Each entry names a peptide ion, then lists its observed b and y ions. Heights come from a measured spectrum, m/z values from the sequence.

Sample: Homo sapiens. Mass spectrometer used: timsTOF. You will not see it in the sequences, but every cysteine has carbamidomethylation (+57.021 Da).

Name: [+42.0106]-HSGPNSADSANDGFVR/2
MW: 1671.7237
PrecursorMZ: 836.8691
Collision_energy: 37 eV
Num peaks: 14
421.256 81 y3
478.277 28 y4
622.258 65 b6
693.295 56 b7
707.347 74 y6
778.384 54 y7
808.322 48 b8
865.416 88 y8
980.443 43 y9
1051.480 48 y10
1195.461 44 b12
1399.551 52 b14
1406.630 100 y14
1498.619 50 b15

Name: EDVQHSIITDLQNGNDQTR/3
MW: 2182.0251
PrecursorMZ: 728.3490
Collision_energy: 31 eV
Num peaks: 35
245.077 22 b2
402.683 14 y7^2
404.225 44 y3
405.193 19 b7^2
461.735 30 b8^2
466.713 38 y8^2
472.204 9 b4
512.259 14 b9^2
519.252 19 y4
523.255 34 y9^2
569.772 71 b10^2
609.263 20 b5
626.314 14 b11^2
631.292 43 y11^2
633.295 46 y5
687.834 21 y12^2
690.317 38 y6
690.344 17 b12^2
696.295 20 b6
747.365 28 b13^2
775.876 27 b14^2
787.892 45 y14^2
804.359 100 y7
809.379 57 b7
922.463 30 b8
932.418 58 y8
969.985 12 y17^2
1023.511 18 b9
1045.502 24 y9
1138.537 8 b10
1160.529 42 y10
1251.622 24 b11
1261.577 28 y11
1379.680 19 b12
1493.723 10 b13

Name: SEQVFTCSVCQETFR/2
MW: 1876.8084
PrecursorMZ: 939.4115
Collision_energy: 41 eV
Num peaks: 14
345.140 27 b3
423.235 34 y3
444.209 100 b4
591.277 38 b5
680.336 65 y5
692.325 20 b6
840.367 24 y6
939.388 74 b8
939.435 69 y7
1026.467 19 y8
1186.498 37 y9
1287.546 18 y10
1434.614 22 y11
1556.636 16 b13

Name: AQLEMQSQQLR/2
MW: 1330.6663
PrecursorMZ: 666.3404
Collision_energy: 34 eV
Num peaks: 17
200.103 58 b2
288.203 43 y2
313.187 57 b3
416.262 66 y3
442.230 38 b4
544.320 100 y4
573.270 22 b5
631.352 95 y5
701.329 36 b6
759.411 88 y6
788.361 36 b7
890.451 60 y7
916.419 28 b8
1019.494 39 y8
1044.478 46 b9
1132.578 59 y9
1157.562 17 b10

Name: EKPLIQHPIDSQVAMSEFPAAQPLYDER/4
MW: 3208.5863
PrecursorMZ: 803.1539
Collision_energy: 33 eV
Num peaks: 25
304.162 66 y2
396.698 73 y6^2
472.272 70 b8^2
528.814 39 b9^2
580.291 49 y10^2
582.252 91 y4
653.825 37 y11^2
693.872 64 b12^2
695.336 37 y5
743.407 63 b13^2
778.925 93 b14^2
792.389 83 y6
844.445 57 b15^2
846.483 37 b7
887.961 38 b16^2
920.447 51 y7
952.483 54 b17^2
991.484 27 y8
1026.017 100 b18^2
1062.521 27 y9
1110.062 42 b20^2
1145.580 51 b21^2
1159.574 28 y10
1209.610 30 b22^2
1306.643 15 y11

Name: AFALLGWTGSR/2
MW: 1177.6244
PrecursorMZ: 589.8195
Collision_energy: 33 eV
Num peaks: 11
290.150 45 b3
319.172 29 y3
403.234 30 b4
420.220 33 y4
516.318 34 b5
606.299 20 y5
663.321 100 y6
759.419 15 b7
776.405 59 y7
889.489 34 y8
960.526 49 y9

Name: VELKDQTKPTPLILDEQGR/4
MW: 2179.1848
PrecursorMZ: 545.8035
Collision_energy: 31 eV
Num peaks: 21
232.140 33 y2
245.124 13 y4^2
342.202 19 b3
360.199 22 y3
472.264 24 y8^2
489.242 30 y4
520.293 22 b9^2
585.324 21 b5
604.269 100 y5
619.343 24 b11^2
675.885 33 b12^2
713.383 16 b6
717.353 74 y6
732.427 20 b13^2
814.430 15 b7
830.437 45 y7
846.483 13 b15^2
942.525 13 b8
943.521 19 y8
1140.626 12 b10
1141.621 20 y10

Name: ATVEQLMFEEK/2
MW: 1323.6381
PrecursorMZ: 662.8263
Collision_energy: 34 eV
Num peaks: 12
401.203 35 b4
405.198 50 y3
529.262 26 b5
552.266 83 y4
642.346 32 b6
683.307 62 y5
773.386 100 b7
796.391 45 y6
924.450 56 y7
1053.492 53 y8
1152.561 38 y9
1178.540 29 b10